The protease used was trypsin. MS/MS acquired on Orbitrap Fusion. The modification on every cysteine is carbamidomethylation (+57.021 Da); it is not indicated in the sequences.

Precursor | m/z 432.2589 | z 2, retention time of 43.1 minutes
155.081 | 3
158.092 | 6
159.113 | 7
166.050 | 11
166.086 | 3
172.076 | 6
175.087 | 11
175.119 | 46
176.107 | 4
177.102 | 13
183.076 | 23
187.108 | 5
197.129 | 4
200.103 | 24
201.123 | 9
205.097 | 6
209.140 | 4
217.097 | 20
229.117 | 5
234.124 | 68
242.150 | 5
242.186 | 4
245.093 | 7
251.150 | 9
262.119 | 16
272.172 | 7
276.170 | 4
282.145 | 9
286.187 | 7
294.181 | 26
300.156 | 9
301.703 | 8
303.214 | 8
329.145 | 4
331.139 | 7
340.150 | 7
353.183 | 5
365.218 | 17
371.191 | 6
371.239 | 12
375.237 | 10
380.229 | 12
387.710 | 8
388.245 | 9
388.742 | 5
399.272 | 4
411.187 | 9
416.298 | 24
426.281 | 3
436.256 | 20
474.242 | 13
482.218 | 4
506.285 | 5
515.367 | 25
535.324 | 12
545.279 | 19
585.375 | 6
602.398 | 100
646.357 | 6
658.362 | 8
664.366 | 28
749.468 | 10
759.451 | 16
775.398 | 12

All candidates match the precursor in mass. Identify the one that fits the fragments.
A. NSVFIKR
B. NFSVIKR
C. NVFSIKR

B, sequence NFSVIKR.

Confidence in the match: confident, 99%
Identified fragments: 158.09 -> y1-NH3, 159.11 -> SV-CO internal, 175.12 -> y1, 187.11 -> SV internal, 234.12 -> a2, 242.19 -> IK internal, 245.09 -> b2-NH3, 262.12 -> b2, 286.19 -> y2-NH3, 301.70 -> y5^2+, 303.21 -> y2, 331.14 -> b3-H2O, 375.24 -> y6^2+, 399.27 -> y3-NH3, 416.30 -> y3, 515.37 -> y4, 585.38 -> y5-NH3, 602.40 -> y5, 749.47 -> y6
Looks chimeric with: AQEVAAFK, charge 2, m/z 432.23; its peaks: 200.10 -> b2, 294.18 -> y2, 329.15 -> b3, 365.22 -> y3, 436.26 -> y4, 535.32 -> y5, 664.37 -> y6